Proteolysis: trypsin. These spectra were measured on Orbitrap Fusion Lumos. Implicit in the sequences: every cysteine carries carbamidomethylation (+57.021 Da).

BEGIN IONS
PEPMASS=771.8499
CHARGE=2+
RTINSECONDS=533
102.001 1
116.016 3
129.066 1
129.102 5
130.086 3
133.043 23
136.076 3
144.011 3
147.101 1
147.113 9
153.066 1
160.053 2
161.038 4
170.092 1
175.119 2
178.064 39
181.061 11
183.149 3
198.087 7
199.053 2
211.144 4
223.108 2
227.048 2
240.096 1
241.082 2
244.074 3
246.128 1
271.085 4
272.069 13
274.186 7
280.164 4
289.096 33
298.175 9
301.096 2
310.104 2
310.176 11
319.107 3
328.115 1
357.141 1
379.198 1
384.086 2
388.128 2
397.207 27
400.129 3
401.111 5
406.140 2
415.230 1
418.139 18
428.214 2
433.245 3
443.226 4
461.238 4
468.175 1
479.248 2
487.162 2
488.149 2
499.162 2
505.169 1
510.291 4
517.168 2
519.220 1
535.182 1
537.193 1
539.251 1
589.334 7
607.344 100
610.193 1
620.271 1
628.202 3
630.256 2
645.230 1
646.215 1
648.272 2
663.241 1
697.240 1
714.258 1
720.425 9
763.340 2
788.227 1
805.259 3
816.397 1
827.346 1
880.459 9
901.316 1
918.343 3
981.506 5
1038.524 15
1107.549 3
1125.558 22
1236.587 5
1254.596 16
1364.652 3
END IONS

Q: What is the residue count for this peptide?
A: It has 13 residues.

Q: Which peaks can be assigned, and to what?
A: y5 = 607.344; b2 = 289.096; y3 = 397.207; a1 = 133.043; y10 = 1125.558; b3 = 418.139; y11 = 1254.596; y9 = 1038.524; b2-NH3 = 272.069; y2 = 310.176; y1 = 147.113; y6 = 720.425; internal PLS = 298.175; y7 = 880.459; y5-H2O = 589.334; y11-H2O = 1236.587; y8 = 981.506; y1-H2O = 129.102; b3-NH3 = 401.111; internal PLS-H2O = 280.164; internal IP = 211.144; internal PLSY = 461.238; b2-H2O = 271.085; y4 = 510.291; b7-H2O = 805.259; y1-NH3 = 130.086; y10-H2O = 1107.549; Y immonium = 136.076; b8-H2O = 918.343; y12-H2O = 1364.652; b3-H2O = 400.129; internal IP-CO = 183.149; internal GTC = 319.107; b4-H2O = 487.162; internal SGTC = 406.140; internal GTC-H2O = 301.096; prec-NH3^2+ = 763.340; b6-H2O = 645.230; b4 = 505.169; y3-H2O = 379.198; b6 = 663.241; b6-NH3 = 646.215

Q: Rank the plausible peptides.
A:
* CQESGTCIPLSYK 0.99

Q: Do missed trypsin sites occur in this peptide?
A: Zero missed sites.

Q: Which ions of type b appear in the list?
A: b2, b3, b4 and b6.

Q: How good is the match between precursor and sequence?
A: A theoretical m/z of 771.8500 puts the error at -0.1 ppm.

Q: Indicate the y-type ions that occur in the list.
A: y1, y2, y3, y4, y5, y6, y7, y8, y9, y10 and y11.